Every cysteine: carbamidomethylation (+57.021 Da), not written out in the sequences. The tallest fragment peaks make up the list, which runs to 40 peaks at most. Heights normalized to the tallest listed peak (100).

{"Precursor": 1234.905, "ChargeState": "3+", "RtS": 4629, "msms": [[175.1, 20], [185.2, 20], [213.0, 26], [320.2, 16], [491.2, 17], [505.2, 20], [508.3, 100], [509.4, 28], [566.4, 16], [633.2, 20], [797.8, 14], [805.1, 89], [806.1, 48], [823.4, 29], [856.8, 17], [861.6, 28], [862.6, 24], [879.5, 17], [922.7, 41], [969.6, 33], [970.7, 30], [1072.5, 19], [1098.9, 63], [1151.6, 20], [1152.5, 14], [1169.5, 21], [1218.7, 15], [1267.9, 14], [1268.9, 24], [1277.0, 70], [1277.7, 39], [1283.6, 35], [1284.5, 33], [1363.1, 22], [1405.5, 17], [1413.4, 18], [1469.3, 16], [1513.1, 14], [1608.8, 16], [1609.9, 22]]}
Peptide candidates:
#1 VIDGFM[+15.9949]AQTGDPTGTGSGGSELPDLNAEFNAEPHVR (90%)
Modifications: oxidation on M6; Monoisotopic mass: 3701.6904 Da; Explained intensity: 60%; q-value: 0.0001; From protein: Peptidyl-prolyl cis-trans isomerase (ppiB, A0A1S1P3R2); Order not fixed by the main ion series: V1-I2, D3-M6, A7-Q8, G10-D11, P12-T15, G16-E21, P23-L25, A27-E28, F29-E32, P33-V35
Marked peaks: 508.3 y(4) | 805.1 y(14)++ | 1277.0 y(25)++ | 1098.9 y(21)++ | 1283.6 y(11) | 969.6 y(8) | 1284.5 y(11) isotope | 509.4 y(4) isotope | 861.6 y(15)++ | 213.0 b(2) | 1363.1 y(27)++ | 1169.5 y(10) | 185.2 a(2) | 1151.6 b(11) or y(10)-H2O | 175.1 y(1) | 1413.4 y(28)++ | 491.2 y(4)-NH3 | 1608.8 y(14) | 1267.9 b(26)++ or y(25)-H2O++ | 1513.1 y(30)++

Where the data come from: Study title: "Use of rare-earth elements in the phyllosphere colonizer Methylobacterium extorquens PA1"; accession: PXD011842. The biological source of the sample is Methylorubrum extorquens PA1. Sample conditions: strain: PA1; material: bacterial cells. Digestion: trypsin. Note that the data were acquired on Orbitrap Fusion with HCD fragmentation. Fragment masses are of low resolution, good to about 0.5 m/z.